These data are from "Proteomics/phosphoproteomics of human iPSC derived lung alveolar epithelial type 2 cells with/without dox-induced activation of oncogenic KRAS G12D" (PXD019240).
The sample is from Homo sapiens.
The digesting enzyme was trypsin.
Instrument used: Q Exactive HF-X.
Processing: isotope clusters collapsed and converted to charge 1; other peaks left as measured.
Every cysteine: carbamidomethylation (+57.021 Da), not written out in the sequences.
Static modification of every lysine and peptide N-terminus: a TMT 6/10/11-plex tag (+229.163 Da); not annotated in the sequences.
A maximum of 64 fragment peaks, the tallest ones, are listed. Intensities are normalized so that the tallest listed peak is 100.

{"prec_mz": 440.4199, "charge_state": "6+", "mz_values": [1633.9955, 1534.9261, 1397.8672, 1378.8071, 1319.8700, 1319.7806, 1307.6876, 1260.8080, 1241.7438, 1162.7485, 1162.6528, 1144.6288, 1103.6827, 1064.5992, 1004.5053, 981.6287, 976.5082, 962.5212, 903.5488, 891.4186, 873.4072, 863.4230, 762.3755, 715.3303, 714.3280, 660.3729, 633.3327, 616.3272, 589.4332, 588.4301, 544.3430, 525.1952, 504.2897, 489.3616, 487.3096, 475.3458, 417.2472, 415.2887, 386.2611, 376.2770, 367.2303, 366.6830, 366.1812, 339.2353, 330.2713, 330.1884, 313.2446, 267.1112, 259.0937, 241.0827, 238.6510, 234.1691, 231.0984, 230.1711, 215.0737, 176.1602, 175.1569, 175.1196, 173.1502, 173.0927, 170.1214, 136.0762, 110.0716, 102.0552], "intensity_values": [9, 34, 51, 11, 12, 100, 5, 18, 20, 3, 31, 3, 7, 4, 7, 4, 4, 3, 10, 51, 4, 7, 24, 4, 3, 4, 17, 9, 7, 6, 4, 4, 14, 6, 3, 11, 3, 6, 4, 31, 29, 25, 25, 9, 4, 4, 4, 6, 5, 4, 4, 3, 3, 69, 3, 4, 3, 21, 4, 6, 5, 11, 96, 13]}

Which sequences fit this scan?
HHEEEIVHHKKEIER
Assignment confidence: secure

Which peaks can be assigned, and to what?
102.0552 -> imm E, 110.0716 -> imm H, 175.1196 -> y1, 230.1711 -> whole tag, 231.0984 -> internal EE-28, 241.0827 -> internal EE-18, 259.0937 -> internal EE, 267.1112 -> internal HE, 339.2353 -> a1, 367.2303 -> b1, 417.2472 -> y3, 487.3096 -> internal KE, 504.2897 -> b2, 525.1952 -> internal HEEE, 633.3327 -> b3, 762.3755 -> b4, 863.4230 -> a5, 873.4072 -> b5-18, 891.4186 -> b5, 903.5488 -> y5, 976.5082 -> a6, 981.6287 -> internal HKKE, 1004.5053 -> b6, 1260.8080 -> y6, 1397.8672 -> y7, 1534.9261 -> y8, 1633.9955 -> y9

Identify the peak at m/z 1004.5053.
mz=1004.5053; ion=b6; description=the first 6 residues (HHEEEI), charge 1+

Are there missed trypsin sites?
2 skipped, after K10 and K11.

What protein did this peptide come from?
ATPase inhibitor, mitochondrial (ATP5IF1, Q9UII2), residues 73 to 87.

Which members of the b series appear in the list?
b1, b2, b3, b4, b5 and b6.